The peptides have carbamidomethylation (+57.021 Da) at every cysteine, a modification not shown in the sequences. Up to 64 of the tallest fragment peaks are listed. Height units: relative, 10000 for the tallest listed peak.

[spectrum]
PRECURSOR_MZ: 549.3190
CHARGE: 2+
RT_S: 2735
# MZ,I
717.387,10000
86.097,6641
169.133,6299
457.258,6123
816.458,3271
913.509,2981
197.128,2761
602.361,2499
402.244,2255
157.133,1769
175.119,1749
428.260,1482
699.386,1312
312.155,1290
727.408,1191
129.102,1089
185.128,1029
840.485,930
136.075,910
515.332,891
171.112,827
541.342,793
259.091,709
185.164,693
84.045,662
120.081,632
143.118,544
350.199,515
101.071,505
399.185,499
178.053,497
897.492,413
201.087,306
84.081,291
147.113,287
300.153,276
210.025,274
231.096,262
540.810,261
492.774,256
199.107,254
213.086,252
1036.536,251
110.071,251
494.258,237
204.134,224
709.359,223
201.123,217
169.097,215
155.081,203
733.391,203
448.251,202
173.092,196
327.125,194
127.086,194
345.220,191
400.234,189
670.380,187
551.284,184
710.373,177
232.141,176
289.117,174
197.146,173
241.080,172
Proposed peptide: LAPVDSLGAVR
Match confidence: 99%
Close rivals: none found
Explained intensity: 74%
Backbone bonds with an ion: 9 of 10
Stretches of unproven order: A9-V10
Peaks accounted for:
ion	m/z
y1	175.119
y3	345.220
y4	402.244
y5	515.332
y6	602.361
y7	717.387
y8	816.458
y9	913.509
y9^2	457.258
y10^2	492.774
b2	185.128
y9-H2O^2	448.251
a2	157.133
precursor-NH3^2	540.810
internal-LG-CO	143.118
internal-AP	169.097
internal-PV-CO	169.133
internal-LG	171.112
internal-PV	197.128
internal-SL	201.123
internal-PVD	312.155
internal-PVDS	399.185
immonium L/I	86.097

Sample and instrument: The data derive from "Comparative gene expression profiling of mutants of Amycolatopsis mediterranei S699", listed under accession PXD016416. The sample originates from Amycolatopsis mediterranei S699. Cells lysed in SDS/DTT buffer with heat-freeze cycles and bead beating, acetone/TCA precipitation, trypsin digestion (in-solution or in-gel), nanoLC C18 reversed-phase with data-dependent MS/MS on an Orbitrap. Experimental condition: material: cells. Protease for the digest: trypsin. Tandem mass spectra were obtained on Q Exactive.